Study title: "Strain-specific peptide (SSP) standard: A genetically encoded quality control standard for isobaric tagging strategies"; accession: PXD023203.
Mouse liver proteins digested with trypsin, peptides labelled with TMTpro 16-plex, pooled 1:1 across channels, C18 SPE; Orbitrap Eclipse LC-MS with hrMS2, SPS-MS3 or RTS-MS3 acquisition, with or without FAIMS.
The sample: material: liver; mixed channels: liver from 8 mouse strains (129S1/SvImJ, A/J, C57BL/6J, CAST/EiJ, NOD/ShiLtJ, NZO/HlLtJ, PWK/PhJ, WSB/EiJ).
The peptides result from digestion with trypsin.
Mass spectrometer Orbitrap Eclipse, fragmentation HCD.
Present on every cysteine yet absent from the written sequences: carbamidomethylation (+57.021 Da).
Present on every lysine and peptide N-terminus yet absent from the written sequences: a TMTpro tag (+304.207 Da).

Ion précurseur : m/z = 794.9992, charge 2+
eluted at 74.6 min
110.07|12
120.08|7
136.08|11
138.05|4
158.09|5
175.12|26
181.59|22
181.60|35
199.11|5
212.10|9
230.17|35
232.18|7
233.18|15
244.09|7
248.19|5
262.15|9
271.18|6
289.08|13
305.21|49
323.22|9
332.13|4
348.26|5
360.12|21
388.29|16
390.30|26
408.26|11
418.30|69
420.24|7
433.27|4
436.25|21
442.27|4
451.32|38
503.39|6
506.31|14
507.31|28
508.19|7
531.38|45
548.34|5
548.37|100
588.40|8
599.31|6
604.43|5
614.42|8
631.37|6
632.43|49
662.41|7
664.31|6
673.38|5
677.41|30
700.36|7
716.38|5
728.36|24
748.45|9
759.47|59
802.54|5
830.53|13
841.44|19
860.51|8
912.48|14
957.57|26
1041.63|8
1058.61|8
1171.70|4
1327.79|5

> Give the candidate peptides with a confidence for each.
- LLTPTPNPK (0.99)

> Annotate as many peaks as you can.
451.32 (y1), 548.37 (y2), 662.41 (y3), 759.47 (y4), 860.51 (y5), 957.57 (y6), 1058.61 (y7), 1171.70 (y8), 418.30 (b1), 531.38 (b2), 632.43 (b3), 830.53 (b5), 1041.63 (b7), 614.42 (b3-H2O), 390.30 (a1), 503.39 (a2), 604.43 (a3), 802.54 (a5), 199.11 (int(TP)), 212.10 (int(PN)), 305.21 (tag ion)